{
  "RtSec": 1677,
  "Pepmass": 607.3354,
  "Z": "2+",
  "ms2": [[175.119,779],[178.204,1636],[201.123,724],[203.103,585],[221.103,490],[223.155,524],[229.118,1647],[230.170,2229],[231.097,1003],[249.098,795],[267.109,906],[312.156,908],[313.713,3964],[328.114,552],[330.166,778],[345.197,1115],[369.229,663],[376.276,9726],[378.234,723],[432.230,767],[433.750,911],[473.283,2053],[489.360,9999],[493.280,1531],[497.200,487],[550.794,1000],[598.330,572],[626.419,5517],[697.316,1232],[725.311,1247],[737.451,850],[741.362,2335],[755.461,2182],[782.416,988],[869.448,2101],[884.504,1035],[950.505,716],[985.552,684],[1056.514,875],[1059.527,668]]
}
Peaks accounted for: y1 +K(+229.16) at 376.276; y2 +L at 489.360; y3 +H at 626.419; y4 +E at 755.461; y4^2 at 378.234; y5 +E at 884.504; y6 +T at 985.552; y6^2 at 493.280; y7^2 +D at 550.794; b2 +LD at 229.118; b3 +T at 330.166; b6 +EEH at 725.311; y4-H2O at 737.451; y4-H2O^2 at 369.229; y5-H2O^2 at 433.750; b3-H2O at 312.156; a2 at 201.123; a6 at 697.316; p-H2O^2 at 598.330; internal TE-CO at 203.103; internal TE at 231.097; internal EH-H2O at 249.098; internal EH at 267.109; internal TEEH at 497.200; tag ion at 230.170
Candidates, best first: {"LDTEEHLK(+229.16)": "very strong"}
Modifications: a TMT 6/10/11-plex tag on K8 | Elemental formula: C50[13C]4H89N12[15N]O18 | Explained intensity: 71% | Bond coverage: 7 of 7 | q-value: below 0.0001 | Protein match: Polyribonucleotide nucleotidyltransferase 1, mitochondrial (Pnpt1, Q8K1R3) | Precursor neutral mass: 1212.656 Da | Residues the ladder does not order: none

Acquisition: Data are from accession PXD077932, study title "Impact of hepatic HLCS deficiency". Source species: Mus musculus. Sample conditions: run type: fraction series; material: liver; genotype: Hlcs floxed; time: 24 h fasted; tmt mix: eGFP-injected control and iCre-injected Hlcs liver knockout; fraction: 13. Cleaved with trypsin. The instrument in this experiment was Orbitrap Fusion Lumos; ions were fragmented by HCD.